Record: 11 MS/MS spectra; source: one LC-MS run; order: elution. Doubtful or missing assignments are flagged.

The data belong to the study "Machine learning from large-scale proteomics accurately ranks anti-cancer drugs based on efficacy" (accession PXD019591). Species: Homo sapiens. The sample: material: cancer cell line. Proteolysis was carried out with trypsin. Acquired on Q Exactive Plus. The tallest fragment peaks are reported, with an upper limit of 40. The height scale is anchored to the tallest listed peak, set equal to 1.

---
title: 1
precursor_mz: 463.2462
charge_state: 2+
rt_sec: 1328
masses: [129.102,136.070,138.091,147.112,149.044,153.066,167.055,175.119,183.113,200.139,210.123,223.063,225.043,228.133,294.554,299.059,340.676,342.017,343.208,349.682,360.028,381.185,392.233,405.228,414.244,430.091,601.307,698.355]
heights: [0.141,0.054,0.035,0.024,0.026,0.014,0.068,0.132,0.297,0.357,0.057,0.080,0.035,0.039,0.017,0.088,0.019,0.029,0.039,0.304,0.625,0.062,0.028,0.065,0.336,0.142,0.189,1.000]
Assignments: y1 (175.119) | a2 (200.139) | b2-H2O (210.123) | b2 (228.133) | y7-H2O^2+ (340.676) | y3 (343.208) | y7^2+ (349.682) | y6 (601.307) | y7 (698.355)
Shortlist:
- QVPGSNPAR, probability 0.65
- other, probability 0.35

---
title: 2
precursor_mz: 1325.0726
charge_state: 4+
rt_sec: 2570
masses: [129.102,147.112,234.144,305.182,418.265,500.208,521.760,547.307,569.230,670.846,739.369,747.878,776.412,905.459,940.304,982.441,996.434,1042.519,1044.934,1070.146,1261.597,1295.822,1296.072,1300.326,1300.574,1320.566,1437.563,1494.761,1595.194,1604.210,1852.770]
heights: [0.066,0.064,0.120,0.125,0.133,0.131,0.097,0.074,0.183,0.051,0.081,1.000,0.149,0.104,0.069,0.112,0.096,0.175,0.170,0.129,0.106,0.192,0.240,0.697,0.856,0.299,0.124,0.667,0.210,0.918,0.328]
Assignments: nothing assigned
Shortlist: not identified

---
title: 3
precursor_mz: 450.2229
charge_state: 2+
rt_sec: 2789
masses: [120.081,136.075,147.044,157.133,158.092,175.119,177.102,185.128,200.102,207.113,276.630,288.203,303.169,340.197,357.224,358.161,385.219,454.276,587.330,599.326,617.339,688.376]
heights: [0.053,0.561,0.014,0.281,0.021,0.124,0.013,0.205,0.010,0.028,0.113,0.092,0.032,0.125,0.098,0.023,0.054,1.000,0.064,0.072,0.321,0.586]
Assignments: immonium Y (136.075) | a2 (157.133) | y1-NH3 (158.092) | y1 (175.119) | b2 (185.128) | y4^2+ (276.630) | y2 (288.203) | y3-H3PO4 (357.224) | y5^2+ (358.161) | y4-H3PO4 (454.276) | y5-H3PO4 (617.339) | y6-H3PO4 (688.376)
Shortlist:
- IAYPS[Phospho]LR, probability 0.30
- other, probability 0.70

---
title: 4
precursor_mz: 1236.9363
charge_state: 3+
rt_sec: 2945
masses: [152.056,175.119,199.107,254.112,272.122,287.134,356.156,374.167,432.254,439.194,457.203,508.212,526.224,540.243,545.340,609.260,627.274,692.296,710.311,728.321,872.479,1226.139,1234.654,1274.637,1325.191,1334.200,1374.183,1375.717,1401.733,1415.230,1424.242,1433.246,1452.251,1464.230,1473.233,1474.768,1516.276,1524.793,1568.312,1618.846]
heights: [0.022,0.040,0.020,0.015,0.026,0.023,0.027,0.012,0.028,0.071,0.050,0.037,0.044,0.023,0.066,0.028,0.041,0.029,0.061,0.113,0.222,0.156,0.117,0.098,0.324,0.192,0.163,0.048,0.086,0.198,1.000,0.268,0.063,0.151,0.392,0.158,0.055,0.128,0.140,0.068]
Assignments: y1 (175.119) | internal TP (199.107) | internal PSS-H2O (254.112) | internal PSS (272.122) | b5-H2O (356.156) | b5 (374.167) | y4 (432.254) | b6-H2O (457.203) | y5 (545.340) | y8 (872.479) | y24-H3PO4^2+ (1226.139) | y26-H3PO4^2+ (1325.191) | y26^2+ (1374.183) | y27-H3PO4^2+ (1375.717) | y28-H3PO4^2+ (1424.242) | y28-H2O^2+ (1464.230) | y28^2+ (1473.233) | y29-H3PO4^2+ (1474.768)
Shortlist:
- GGASTTSTTPTPTPSSTSTSRPVPTAQLS[Phospho]PTEISAVR, probability 0.75
- other, probability 0.25

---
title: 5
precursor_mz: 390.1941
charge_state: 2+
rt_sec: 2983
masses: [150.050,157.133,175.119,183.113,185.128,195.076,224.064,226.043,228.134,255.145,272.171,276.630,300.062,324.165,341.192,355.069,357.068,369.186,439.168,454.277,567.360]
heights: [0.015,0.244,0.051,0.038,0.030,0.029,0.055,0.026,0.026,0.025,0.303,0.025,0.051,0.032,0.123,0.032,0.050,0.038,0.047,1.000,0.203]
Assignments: y1 (175.119) | y2-NH3 (255.145) | y2 (272.171) | y3-H3PO4 (341.192) | y3 (439.168)
Shortlist:
- AVLGS[Phospho]PR, probability 0.50
- other, probability 0.50

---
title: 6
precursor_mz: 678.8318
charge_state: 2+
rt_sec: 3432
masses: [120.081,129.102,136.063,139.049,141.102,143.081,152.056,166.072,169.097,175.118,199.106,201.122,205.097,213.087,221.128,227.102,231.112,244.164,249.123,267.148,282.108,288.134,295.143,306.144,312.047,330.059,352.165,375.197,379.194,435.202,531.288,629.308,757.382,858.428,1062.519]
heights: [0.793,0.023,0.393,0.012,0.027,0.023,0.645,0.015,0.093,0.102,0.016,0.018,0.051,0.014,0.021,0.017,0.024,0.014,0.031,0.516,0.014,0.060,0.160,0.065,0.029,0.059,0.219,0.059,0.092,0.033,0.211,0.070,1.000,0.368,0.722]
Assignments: nothing assigned
Shortlist: none found

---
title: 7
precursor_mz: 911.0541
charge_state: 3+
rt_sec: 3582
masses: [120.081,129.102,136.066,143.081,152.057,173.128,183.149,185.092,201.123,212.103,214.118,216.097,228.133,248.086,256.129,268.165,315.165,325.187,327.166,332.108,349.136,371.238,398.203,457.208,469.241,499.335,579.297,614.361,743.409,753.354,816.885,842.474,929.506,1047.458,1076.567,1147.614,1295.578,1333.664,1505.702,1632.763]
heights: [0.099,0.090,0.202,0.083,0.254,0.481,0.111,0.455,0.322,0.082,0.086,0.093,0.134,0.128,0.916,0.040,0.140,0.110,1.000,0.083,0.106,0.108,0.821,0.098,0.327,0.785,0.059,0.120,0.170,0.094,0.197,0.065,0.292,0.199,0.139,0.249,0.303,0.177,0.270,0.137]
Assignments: nothing assigned
Shortlist: no confident match

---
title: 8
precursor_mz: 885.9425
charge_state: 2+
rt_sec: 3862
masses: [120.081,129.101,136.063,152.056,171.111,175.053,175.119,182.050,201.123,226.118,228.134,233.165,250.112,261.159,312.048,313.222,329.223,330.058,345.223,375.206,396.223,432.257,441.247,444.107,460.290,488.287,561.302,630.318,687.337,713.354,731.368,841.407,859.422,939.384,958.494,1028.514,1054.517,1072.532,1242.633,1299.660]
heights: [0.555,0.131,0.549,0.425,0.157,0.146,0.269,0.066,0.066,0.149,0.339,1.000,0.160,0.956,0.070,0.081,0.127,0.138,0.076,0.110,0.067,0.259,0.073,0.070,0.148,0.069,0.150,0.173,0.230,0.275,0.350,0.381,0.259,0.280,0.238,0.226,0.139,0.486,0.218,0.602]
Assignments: immonium F (120.081) | internal IG (171.111) | y1 (175.119) | internal LN (228.134) | a2 (233.165) | b2 (261.159) | y3 (345.223) | internal FIGG (375.206) | y4 (432.257) | a5 (460.290) | b5 (488.287) | y5 (561.302) | y6-H3PO4 (630.318) | y7-H3PO4 (731.368) | y8-H3PO4 (859.422) | y8-H2O (939.384) | y9-H3PO4 (958.494) | y10-H3PO4 (1072.532) | y12-H3PO4 (1242.633) | y13-H3PO4 (1299.660)
Shortlist:
- LFIGGLNVQTS[Phospho]ESGLR, probability 0.98
Share of listed intensity explained: 65%
Residues whose order the peaks leave open: L1-F2, I3-G5, L6-S11, G14-L15

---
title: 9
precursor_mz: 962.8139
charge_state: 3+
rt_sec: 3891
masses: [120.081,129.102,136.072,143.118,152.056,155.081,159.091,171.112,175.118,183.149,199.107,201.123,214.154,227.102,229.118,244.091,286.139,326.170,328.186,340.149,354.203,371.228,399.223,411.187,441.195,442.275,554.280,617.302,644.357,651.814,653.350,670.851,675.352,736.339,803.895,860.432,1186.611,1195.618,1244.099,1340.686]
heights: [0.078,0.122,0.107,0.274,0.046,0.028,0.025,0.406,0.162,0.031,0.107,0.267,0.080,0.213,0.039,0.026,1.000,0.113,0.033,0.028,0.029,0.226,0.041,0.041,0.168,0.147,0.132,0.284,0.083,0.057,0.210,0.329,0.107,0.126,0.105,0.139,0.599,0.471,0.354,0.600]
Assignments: a2 (143.118) | b2 (171.112) | y1 (175.118) | internal PE-CO (199.107) | internal LD-CO (201.123) | internal PE (227.102) | internal LD (229.118) | b3 (286.139) | internal DIP (326.170) | internal VDL (328.186) | a4 (371.228) | b4 (399.223) | internal PEVD (441.195) | internal PEVDL (554.280) | internal PEVDLV (653.350) | y11^2+ (670.851) | y5 (675.352) | y21-H3PO4^2+ (1195.618) | y11 (1340.686)
Shortlist:
- GLDIPEVDLVIQSS[Phospho]PPKDVESYIHR, probability 0.75
- GLDIPEVDLVIQS[Phospho]SPPKDVESYIHR, probability 0.15
Too few site-determining ions to place the modification firmly.

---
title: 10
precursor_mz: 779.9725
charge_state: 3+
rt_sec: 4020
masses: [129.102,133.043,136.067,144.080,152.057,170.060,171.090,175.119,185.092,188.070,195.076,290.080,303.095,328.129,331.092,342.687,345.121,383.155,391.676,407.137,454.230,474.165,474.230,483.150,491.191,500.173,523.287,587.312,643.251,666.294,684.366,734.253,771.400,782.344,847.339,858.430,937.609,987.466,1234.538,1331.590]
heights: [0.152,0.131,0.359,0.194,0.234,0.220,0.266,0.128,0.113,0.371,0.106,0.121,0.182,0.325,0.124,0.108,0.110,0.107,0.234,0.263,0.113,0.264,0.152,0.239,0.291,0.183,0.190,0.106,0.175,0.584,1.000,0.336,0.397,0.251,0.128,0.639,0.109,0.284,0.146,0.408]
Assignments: nothing assigned
Shortlist: not identified

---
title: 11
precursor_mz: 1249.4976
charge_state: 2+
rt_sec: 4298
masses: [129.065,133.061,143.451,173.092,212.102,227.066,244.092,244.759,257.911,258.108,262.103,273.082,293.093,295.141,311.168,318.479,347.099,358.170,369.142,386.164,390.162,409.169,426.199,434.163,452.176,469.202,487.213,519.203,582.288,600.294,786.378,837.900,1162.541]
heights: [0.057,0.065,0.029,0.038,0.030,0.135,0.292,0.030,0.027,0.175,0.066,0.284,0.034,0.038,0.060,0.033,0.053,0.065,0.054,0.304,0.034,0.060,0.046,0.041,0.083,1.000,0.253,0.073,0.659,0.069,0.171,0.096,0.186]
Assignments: nothing assigned
Shortlist: no peptide assigned